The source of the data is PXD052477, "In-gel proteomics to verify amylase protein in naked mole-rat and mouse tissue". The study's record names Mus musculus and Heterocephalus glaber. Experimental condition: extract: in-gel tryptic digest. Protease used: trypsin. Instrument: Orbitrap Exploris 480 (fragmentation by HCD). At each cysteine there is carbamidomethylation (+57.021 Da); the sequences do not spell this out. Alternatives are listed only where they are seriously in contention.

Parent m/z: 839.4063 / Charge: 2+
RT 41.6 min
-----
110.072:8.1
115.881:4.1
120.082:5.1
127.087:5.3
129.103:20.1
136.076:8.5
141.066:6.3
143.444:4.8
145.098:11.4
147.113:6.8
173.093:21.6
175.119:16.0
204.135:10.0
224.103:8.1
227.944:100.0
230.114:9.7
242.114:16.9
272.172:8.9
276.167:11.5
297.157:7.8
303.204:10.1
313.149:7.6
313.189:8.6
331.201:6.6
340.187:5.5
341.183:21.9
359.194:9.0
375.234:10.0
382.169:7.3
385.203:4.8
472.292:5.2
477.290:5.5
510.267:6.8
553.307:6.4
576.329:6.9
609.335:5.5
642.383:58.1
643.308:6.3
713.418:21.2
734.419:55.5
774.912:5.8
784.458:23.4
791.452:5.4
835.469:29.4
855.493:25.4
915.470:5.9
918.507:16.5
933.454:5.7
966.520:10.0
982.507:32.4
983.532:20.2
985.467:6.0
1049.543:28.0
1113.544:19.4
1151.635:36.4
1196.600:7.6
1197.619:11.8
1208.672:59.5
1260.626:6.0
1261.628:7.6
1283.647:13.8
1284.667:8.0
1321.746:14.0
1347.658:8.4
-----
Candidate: TAGTSFMM[Oxidation]TPYVVTR (probable, 85%); else TAGTSFM[Oxidation]MTPYVVTR (unlikely, 10%)
Mods: oxidation on M8 | Share of listed intensity explained: 33% | Cleavages seen: 11 of 14 | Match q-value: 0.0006 | Measured neutral mass: 1676.798 Da | Stretches of unproven order: T1-A2, P10-V12
Explained peaks, assuming the first:
-----
110.072:8.1 "n/a"
115.881:4.1 "n/a"
120.082:5.1 "Imm-F"
127.087:5.3 "n/a"
129.103:20.1 "n/a"
136.076:8.5 "Imm-Y"
141.066:6.3 "n/a"
143.444:4.8 "n/a"
145.098:11.4 "a2"
147.113:6.8 "n/a"
173.093:21.6 "b2"
175.119:16.0 "y1"
204.135:10.0 "n/a"
224.103:8.1 "n/a"
227.944:100.0 "n/a"
230.114:9.7 "b3"
242.114:16.9 "n/a"
272.172:8.9 "n/a"
276.167:11.5 "y2"
297.157:7.8 "n/a"
303.204:10.1 "n/a"
313.149:7.6 "b4-H2O"
313.189:8.6 "n/a"
331.201:6.6 "n/a"
340.187:5.5 "n/a"
341.183:21.9 "n/a"
359.194:9.0 "n/a"
375.234:10.0 "y3"
382.169:7.3 "n/a"
385.203:4.8 "n/a"
472.292:5.2 "n/a"
477.290:5.5 "n/a"
510.267:6.8 "n/a"
553.307:6.4 "n/a"
576.329:6.9 "n/a"
609.335:5.5 "n/a"
642.383:58.1 "n/a"
643.308:6.3 "n/a"
713.418:21.2 "n/a"
734.419:55.5 "y6"
774.912:5.8 "n/a"
784.458:23.4 "n/a"
791.452:5.4 "n/a"
835.469:29.4 "y7"
855.493:25.4 "n/a"
915.470:5.9 "n/a"
918.507:16.5 "y8-CH4SO"
933.454:5.7 "n/a"
966.520:10.0 "n/a"
982.507:32.4 "y8"
983.532:20.2 "n/a"
985.467:6.0 "n/a"
1049.543:28.0 "y9-CH4SO"
1113.544:19.4 "y9"
1151.635:36.4 "n/a"
1196.600:7.6 "n/a"
1197.619:11.8 "n/a"
1208.672:59.5 "n/a"
1260.626:6.0 "y10"
1261.628:7.6 "y10 isotope"
1283.647:13.8 "y11-CH4SO"
1284.667:8.0 "n/a"
1321.746:14.0 "n/a"
1347.658:8.4 "y11"
-----